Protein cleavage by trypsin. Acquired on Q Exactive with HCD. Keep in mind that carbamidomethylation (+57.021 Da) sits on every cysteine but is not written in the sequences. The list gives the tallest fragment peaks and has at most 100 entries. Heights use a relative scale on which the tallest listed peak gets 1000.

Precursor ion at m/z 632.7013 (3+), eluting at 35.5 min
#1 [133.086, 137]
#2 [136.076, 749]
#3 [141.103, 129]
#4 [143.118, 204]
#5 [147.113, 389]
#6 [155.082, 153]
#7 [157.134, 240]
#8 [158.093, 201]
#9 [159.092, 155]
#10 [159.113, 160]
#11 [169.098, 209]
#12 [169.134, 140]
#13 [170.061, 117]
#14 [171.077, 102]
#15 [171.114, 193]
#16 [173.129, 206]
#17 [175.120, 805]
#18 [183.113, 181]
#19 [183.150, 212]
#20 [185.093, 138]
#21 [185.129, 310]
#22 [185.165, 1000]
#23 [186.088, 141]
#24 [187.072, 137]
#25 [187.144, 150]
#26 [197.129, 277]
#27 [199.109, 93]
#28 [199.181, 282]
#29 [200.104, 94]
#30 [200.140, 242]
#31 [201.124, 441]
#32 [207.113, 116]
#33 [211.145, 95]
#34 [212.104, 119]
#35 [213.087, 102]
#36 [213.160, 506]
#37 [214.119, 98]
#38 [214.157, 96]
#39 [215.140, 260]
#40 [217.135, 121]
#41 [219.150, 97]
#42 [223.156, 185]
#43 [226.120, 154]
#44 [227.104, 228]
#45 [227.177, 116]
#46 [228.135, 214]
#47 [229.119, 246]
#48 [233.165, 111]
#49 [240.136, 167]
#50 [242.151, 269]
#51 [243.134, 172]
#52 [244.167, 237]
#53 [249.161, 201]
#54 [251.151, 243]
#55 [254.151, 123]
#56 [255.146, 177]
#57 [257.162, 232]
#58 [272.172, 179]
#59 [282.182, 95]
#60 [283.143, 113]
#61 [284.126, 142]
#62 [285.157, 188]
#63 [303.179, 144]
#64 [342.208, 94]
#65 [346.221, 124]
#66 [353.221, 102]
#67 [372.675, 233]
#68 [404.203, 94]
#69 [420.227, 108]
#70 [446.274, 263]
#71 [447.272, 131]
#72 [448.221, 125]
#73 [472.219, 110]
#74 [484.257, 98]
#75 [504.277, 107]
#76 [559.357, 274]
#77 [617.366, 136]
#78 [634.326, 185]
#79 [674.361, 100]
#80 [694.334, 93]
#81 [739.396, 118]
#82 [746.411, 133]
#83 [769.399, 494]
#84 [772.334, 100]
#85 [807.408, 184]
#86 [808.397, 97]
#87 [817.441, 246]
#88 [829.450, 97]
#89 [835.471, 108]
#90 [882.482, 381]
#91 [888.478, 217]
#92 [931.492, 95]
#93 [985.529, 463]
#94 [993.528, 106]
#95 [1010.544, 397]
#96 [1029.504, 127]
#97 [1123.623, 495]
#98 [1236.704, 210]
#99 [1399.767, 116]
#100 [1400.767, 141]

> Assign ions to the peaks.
{"immonium Y": 136.076, "y1-NH3": 158.093, "y1": 175.120, "a2": 185.165, "internal-AGG": 186.088, "y4-NH3^2+": 207.113, "b2": 213.160, "internal-GGV": 214.119, "internal-VAG": 228.135, "y2-NH3": 255.146, "y2": 272.172, "internal-VAGG": 285.157, "y7": 769.399, "y8": 882.482, "y9": 1010.544, "y10": 1123.623, "y11": 1236.704, "y12": 1399.767, "y12 13C": 1400.767}

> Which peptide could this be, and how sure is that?
IVAGGVYILQLHTTSAPR (0.99)